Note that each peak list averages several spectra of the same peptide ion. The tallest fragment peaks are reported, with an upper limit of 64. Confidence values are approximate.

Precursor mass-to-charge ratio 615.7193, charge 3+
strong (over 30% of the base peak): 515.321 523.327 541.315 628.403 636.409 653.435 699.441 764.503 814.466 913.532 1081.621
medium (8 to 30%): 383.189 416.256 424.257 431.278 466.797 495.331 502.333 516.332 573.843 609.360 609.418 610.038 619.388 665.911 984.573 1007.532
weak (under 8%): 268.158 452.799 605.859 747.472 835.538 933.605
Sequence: RPAVVLKPAVDAIVAGLR (prob. 0.99)
Modifications: none
Intensity explained: 87%
Bond coverage: 11 of 17
Fragment matches:
mz,ion
416.256,y4
515.321,y5
628.403,y6
699.441,y7
814.466,y8
913.532,y9
984.573,y10
1081.621,y11
541.315,y11^2+
424.257,b4
523.327,b5
636.409,b6
764.503,b7
431.278,b8^2+
466.797,b9^2+
516.332,b10^2+
573.843,b11^2+
609.360,b12^2+
665.911,b13^2+
619.388,b6-NH3
747.472,b7-NH3
495.331,a5
610.038,prec-NH3^3+
268.158,int PAV
383.189,int PAVD

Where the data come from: The biological material was derived from Zea mays. Method used for fragmentation: CID.